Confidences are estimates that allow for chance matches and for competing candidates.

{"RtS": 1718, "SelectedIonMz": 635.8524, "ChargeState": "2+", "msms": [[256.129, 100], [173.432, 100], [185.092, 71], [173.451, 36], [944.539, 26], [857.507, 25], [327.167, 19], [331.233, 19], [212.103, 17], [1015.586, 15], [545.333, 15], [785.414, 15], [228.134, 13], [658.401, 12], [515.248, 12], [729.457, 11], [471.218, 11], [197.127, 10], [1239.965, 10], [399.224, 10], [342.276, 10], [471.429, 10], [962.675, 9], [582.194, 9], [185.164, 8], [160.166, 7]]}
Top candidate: [Delta:H(2)C(2)]-TGAASGAAIDVLAK (0.85); else another sequence or form (0.15)
Modifications: an acetaldehyde adduct on the N-terminus | Share of listed intensity explained: 56% | Bonds covered: 8 of 13 | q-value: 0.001 | Protein's organism: Clostridioides difficile | Stretches of unproven order: T1-G2, A8-I9, D10-V11, L12-K14
Explained peaks:
* 185.092 = b2+
* 228.134 = a3+
* 256.129 = b3+
* 327.167 = b4+
* 331.233 = y3+
* 399.224 = int AIDV
* 471.218 = b6+
* 545.333 = y5+
* 729.457 = y7+
* 857.507 = y9+
* 944.539 = y10+
* 1015.586 = y11+

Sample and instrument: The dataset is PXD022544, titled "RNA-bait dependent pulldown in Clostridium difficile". Sampled organism(s): Clostridioides difficile 630. Sample conditions: strain: 630; material: cell lysate; extract: RNA-bait pull-down eluate (streptavidin beads). Enzymatic digestion was performed using trypsin. Mass spectrometer: Orbitrap Fusion. Fragmentation method: HCD.